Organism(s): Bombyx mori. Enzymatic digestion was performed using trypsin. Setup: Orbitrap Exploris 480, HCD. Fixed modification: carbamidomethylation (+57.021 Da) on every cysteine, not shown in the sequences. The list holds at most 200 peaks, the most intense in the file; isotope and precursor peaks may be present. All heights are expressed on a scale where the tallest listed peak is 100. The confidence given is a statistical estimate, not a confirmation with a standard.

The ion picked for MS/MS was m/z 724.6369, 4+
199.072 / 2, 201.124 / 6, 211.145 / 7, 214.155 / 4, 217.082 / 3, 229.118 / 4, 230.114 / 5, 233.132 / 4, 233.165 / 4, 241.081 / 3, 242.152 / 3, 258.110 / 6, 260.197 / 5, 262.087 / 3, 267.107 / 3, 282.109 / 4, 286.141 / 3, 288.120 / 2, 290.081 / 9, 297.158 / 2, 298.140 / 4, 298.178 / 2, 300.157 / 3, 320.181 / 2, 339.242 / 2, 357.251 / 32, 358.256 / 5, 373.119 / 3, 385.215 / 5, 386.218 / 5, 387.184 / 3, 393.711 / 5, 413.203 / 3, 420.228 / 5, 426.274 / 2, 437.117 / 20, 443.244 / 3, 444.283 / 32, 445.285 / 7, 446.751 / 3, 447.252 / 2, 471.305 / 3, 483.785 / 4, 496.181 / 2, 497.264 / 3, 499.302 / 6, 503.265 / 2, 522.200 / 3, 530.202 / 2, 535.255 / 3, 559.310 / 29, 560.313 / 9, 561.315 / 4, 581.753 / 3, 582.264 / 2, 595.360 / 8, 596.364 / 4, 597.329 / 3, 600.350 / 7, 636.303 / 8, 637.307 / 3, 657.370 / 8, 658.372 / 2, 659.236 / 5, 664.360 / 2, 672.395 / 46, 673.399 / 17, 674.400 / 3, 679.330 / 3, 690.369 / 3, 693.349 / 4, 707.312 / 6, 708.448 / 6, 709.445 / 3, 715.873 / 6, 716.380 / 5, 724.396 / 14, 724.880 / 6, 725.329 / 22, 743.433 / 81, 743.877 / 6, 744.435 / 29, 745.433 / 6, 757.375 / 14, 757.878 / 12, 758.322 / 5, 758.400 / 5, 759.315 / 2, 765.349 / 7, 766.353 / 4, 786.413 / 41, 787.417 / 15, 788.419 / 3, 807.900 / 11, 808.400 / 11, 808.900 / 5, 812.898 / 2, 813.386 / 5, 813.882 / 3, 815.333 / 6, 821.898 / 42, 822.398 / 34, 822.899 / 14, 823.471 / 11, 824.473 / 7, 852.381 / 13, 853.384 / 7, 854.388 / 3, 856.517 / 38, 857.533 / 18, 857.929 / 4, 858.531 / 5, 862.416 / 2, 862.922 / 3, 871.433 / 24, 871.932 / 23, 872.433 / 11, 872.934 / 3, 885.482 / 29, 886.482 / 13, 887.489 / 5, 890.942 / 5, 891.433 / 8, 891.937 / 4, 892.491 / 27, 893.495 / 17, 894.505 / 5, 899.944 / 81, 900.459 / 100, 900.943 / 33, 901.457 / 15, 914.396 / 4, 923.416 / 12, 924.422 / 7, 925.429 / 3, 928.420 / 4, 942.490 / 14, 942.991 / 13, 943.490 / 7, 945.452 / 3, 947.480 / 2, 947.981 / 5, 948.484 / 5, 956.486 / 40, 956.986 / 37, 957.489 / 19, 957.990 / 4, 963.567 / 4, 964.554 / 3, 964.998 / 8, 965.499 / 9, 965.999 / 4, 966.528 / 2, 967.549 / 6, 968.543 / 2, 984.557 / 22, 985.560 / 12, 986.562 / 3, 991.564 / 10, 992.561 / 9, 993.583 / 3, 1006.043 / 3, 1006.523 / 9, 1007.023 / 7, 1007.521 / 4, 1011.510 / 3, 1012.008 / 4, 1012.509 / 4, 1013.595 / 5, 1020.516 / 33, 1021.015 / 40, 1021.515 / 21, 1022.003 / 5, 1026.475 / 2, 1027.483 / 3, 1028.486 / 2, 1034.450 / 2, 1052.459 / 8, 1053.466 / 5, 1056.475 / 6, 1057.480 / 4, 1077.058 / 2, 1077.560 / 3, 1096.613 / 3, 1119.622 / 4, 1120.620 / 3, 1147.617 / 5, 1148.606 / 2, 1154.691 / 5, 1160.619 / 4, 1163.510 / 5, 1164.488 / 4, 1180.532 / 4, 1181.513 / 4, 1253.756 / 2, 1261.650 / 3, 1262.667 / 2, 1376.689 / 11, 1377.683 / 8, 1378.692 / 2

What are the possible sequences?
RTQLTGEVVYNDHEVGLQIALDSPIK
Assignment confidence: 0.99

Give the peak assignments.
internal EV-CO at 201.124, internal PI at 211.145, internal QL-CO at 214.155, internal EV at 229.118, internal TQ at 230.114, internal QL at 242.152, y2 at 260.197, internal GEV at 286.141, internal TGE at 288.120, internal SPI at 298.178, internal ALD at 300.157, b6-H2O^2 at 320.181, y3-H2O at 339.242, y3 at 357.251, y3 M+1 at 358.256, b3 at 386.218, b7^2 at 393.711, internal LDSP at 413.203, y4-H2O at 426.274, b8^2 at 443.244, y4 at 444.283, y4 M+1 at 445.285, a4 at 471.305, y9-H2O^2 at 483.785, internal NDHE at 496.181, b4 at 499.302, internal YNDH at 530.202, y5 at 559.310, y5 M+1 at 560.313, y5 M+2 at 561.315, b5 at 600.350, b6 at 657.370, b6 M+1 at 658.372, y6 at 672.395, y6 M+1 at 673.399, y6 M+2 at 674.400, y7 at 743.433, y7 M+1 at 744.435, y7 M+2 at 745.433, b13^2 at 757.375, b13^2 M+1 at 757.878, b7 at 786.413, b7 M+1 at 787.417, b7 M+2 at 788.419, b14-H2O^2 at 812.898, b14-NH3^2 at 813.386, b14-NH3^2 M+1 at 813.882, b14^2 at 821.898, b14^2 M+1 at 822.398, b14^2 M+2 at 822.899, y8 at 856.517, b15-NH3^2 at 862.922, b15^2 at 871.433, b15^2 M+1 at 871.932, b15^2 M+2 at 872.433, b15^2 M+3 at 872.934, b8 at 885.482, b8 M+1 at 886.482, b8 M+2 at 887.489, b16-H2O^2 at 890.942, b16-NH3^2 at 891.433, b16-NH3^2 M+1 at 891.937, b16^2 at 899.944, b17-H2O^2 at 947.480, b17-NH3^2 at 947.981, b17-NH3^2 M+1 at 948.484, b17^2 at 956.486, b17^2 M+1 at 956.986, b17^2 M+2 at 957.489, b17^2 M+3 at 957.990, y9-NH3 at 967.549, b9 at 984.557, b9 M+1 at 985.560, b9 M+2 at 986.562, b18-H2O^2 at 1011.510, b18-H2O^2 M+1 at 1012.008, b18-H2O^2 M+2 at 1012.509, b18^2 at 1020.516, b18^2 M+1 at 1021.015, b18^2 M+2 at 1021.515, b19^2 at 1077.058, b19^2 M+1 at 1077.560, a10 at 1119.622, a10 M+1 at 1120.620, b10 at 1147.617, y21^2 at 1148.606, y11 at 1154.691, y12 at 1253.756, b11 at 1261.650, b12 at 1376.689, b12 M+1 at 1377.683, b12 M+2 at 1378.692

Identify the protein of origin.
Apolipophorins (A0A8R2AHC4), residues 1029 to 1054; it is shared, with other genes numbering 2.